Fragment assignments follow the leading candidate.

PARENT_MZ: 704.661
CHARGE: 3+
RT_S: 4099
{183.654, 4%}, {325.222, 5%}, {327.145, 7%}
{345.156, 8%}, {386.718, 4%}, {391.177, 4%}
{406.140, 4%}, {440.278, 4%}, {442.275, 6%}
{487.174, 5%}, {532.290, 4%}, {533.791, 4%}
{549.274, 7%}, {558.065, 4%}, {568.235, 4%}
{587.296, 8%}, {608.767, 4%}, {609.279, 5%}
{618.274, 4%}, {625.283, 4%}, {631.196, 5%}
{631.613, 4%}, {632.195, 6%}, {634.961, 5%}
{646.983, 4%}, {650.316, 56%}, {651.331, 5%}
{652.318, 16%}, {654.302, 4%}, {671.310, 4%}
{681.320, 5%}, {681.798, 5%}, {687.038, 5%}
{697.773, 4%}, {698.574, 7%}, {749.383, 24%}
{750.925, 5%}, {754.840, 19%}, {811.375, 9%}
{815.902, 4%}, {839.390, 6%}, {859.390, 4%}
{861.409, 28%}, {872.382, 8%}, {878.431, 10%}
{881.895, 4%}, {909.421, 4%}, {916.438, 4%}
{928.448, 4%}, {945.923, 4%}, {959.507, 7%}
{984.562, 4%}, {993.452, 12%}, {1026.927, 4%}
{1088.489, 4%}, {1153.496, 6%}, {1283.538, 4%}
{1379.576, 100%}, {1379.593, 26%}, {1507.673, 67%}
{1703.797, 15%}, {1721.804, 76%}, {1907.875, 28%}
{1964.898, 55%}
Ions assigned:
549.27 → y4+
650.32 → y5+ +T
749.38 → y6+ +V
878.43 → y7+ +E
993.45 → y8+ +D
1153.50 → y9+ +C[Carbamidomethyl]
1379.58 → y11+ +PE
1507.67 → y12+ +K
1721.80 → y14+ +TL
861.41 → y14++
1907.88 → y15+ +W
1964.90 → y16+ +G
391.18 → b3+ +FGW
959.51 → b8+
568.24 → y9-H2O++
1703.80 → y14-H2O+
945.92 → y15-NH3++
587.30 → b5-H2O+
608.77 → b10-H2O++
609.28 → b10-NH3++
327.15 → internal GWT-H2O
345.16 → internal GWT
Top hit: FGWTLKPEC[Carbamidomethyl]DEVTC[Carbamidomethyl]ELK
Estimated confidence: firm, 99%
Competing matches: none close
Modifications: carbamidomethylation on C9 and carbamidomethylation on C14; Elemental formula: C93H142N22O30S2; Monoisotopic mass: 2110.9704 Da; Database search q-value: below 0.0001; Observed mass: 2110.961 Da; Residues whose order the peaks leave open: T4-L5, P7-E8, C14-K17

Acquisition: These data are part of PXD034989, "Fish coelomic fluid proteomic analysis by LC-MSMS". Protease for the digest: trypsin. Spectrometer: timsTOF Pro.